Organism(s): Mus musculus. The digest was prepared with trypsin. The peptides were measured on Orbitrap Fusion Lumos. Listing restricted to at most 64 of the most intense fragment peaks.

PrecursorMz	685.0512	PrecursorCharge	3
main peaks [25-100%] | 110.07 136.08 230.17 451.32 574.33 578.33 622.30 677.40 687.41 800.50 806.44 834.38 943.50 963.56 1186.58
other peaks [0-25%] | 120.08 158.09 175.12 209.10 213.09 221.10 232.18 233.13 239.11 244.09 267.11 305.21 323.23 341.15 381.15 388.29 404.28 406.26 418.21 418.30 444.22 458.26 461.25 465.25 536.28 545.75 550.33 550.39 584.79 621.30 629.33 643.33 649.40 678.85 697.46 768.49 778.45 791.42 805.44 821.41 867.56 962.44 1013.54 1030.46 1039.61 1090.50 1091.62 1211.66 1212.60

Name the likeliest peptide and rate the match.
(tmtpro)-C(cam)LVEHAGDVAFVK(tmtpro), confident

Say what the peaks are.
{"immonium H": 110.07, "immonium F": 120.08, "int HA": 209.10, "int EH-CO": 239.11, "int AGD": 244.09, "int EH": 267.11, "intact tag": 305.21, "int HAGD": 381.15, "y1": 451.32, "b1": 465.25, "b7^2+": 536.28, "a2": 550.33, "y2": 550.39, "b2": 578.33, "b8-H2O^2+": 584.79, "b9^2+": 643.33, "a3": 649.40, "b3": 677.40, "b10^2+": 678.85, "y3": 697.46, "y4": 768.49, "a4": 778.45, "b4": 806.44, "y5": 867.56, "b5": 943.50, "y7": 1039.61, "b8": 1186.58}

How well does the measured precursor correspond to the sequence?
Since the calculated m/z is 685.0514, the error works out to -0.3 ppm.